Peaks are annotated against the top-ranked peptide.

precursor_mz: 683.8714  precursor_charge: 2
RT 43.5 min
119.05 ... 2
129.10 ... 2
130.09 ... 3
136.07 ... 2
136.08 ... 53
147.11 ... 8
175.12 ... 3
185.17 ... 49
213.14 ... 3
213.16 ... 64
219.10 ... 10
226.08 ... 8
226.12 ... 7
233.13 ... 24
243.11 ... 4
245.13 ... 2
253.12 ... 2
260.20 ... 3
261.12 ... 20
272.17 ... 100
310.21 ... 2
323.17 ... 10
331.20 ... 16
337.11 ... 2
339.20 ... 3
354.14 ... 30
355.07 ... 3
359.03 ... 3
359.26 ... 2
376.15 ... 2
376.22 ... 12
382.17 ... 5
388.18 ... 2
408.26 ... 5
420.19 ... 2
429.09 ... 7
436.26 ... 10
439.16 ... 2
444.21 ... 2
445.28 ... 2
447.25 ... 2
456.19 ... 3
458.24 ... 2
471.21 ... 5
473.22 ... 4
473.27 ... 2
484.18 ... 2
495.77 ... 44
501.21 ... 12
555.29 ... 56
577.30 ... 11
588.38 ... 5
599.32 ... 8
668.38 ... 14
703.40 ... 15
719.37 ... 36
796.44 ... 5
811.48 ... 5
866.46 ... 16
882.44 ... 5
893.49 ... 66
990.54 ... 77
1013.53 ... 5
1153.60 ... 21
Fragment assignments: {"175.12": "y1", "272.17": "y2", "458.24": "y4", "555.29": "y5", "668.38": "y6", "796.44": "y7", "893.49": "y8", "447.25": "y8++", "990.54": "y9", "495.77": "y9++", "1153.60": "y10", "577.30": "y10++", "213.16": "b2", "376.22": "b3", "473.27": "b4", "811.48": "b7", "185.17": "a2", "445.28": "a4", "226.12": "internal PQ", "233.13": "internal YP-CO", "261.12": "internal YP", "323.17": "internal PPQ", "339.20": "internal PQL", "436.26": "internal PPQL", "136.08": "immonium Y"}
Likeliest peptide: IVYPPQLPGEPR at M+1 (confidence 90%)
Modifications: none; Molecular formula: C64H100N16O17; Calculated mass: 1364.7452 Da; Bond coverage: 9 of 11; Stretches of unproven order: I1-V2, G9-E10

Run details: Species sampled: Homo sapiens. The digesting enzyme was trypsin. Method used for fragmentation: HCD.